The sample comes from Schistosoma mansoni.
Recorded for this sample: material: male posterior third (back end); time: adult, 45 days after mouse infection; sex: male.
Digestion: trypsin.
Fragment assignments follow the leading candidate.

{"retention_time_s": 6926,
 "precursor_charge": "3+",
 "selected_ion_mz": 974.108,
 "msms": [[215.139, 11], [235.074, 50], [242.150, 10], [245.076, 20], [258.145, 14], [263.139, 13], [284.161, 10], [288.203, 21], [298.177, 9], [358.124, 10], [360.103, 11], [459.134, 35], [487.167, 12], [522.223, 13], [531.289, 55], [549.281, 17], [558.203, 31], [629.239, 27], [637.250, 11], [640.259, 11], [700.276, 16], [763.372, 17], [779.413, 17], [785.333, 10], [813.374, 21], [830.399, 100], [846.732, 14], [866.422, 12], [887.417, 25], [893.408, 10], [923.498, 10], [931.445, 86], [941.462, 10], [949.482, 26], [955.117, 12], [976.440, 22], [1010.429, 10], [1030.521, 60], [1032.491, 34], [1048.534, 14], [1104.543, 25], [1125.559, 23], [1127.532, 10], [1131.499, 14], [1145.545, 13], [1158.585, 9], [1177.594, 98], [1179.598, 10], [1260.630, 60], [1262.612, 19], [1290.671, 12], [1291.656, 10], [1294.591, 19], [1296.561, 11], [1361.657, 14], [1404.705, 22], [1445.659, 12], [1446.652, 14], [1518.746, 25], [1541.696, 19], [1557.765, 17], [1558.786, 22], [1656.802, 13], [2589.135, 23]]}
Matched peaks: y2 at 288.203, y4 at 531.289, y7 at 830.399, y8 at 931.445, y9 at 1030.521, y10 at 1177.594, y11 at 1290.671, y12 at 1404.705, y13 at 1518.746, b2 at 235.074, y7-17 at 813.374, internal-VTP at 298.177
Top hit: SM[Oxidation]VDDAVFC[Carbamidomethyl]HSHNNLFVTPSDNELR
Confidence in the match: 90%
Runners-up: nothing close
Modifications: oxidation on M2 and carbamidomethylation on C9 | Molecular formula: C123H186N36O43S2 | Matched intensity: 39% | Bonds covered: 10 of 24 | Precursor neutral mass: 2919.302 Da | Order not fixed by the main ion series: S1-M2, V3-H12, P19-D21, N22-E23, L24-R25